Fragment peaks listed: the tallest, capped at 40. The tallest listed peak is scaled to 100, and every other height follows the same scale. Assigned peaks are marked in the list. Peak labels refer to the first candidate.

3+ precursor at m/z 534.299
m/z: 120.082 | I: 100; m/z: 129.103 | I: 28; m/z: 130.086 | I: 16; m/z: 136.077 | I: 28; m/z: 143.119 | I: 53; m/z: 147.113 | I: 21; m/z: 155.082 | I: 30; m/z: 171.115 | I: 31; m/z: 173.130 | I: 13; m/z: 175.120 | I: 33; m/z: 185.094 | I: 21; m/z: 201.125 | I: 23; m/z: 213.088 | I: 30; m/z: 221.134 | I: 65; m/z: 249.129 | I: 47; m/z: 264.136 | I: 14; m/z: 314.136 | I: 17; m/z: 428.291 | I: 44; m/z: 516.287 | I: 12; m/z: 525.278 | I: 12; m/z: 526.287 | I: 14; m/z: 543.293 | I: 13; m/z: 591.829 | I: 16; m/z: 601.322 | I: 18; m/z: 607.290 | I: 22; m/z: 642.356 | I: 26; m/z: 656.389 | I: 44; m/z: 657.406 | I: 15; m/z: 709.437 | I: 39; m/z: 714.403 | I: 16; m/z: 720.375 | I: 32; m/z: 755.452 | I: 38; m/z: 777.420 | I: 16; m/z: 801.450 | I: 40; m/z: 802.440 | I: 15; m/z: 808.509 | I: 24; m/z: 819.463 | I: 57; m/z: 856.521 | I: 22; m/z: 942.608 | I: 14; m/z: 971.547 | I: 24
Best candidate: no confident match
Measured neutral mass: 1599.875 Da

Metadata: In terms of species, the sample is from Homo sapiens. Recorded for this sample: material: kidney biopsy, formalin-fixed paraffin-embedded; clinical group: focal segmental glomerulosclerosis (children). The peptides result from digestion with trypsin. Tandem mass spectra were obtained on Q Exactive HF by means of HCD fragmentation.